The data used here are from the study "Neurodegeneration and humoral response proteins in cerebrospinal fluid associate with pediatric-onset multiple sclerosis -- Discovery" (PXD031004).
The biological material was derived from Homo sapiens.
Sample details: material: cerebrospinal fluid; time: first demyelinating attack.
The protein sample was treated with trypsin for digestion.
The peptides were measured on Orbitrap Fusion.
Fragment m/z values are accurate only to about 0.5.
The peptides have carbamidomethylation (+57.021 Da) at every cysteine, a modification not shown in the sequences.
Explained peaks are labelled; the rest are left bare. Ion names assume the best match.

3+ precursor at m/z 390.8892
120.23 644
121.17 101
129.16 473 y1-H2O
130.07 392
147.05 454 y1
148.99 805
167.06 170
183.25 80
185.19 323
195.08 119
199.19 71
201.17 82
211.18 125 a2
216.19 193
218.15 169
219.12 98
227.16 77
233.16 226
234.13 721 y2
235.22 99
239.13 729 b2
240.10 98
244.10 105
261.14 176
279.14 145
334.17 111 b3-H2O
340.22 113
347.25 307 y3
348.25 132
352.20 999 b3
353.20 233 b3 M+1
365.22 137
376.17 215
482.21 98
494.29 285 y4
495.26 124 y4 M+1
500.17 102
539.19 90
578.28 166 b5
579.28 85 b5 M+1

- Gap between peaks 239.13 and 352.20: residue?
  Subtraction gives 113.07, which matches the residue mass of leucine or isoleucine (L/I) (113.08).

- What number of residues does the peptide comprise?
  10 residues in total.

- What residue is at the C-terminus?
  Lysine, symbol K.

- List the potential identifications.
  THLPEVFLSK 90%; alternatively AGKYTVSVFAK 5%
Another sequence also explains some of the peaks.

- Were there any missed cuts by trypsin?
  Missed sites: 0.

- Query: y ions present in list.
  y1, y2, y3 and y4.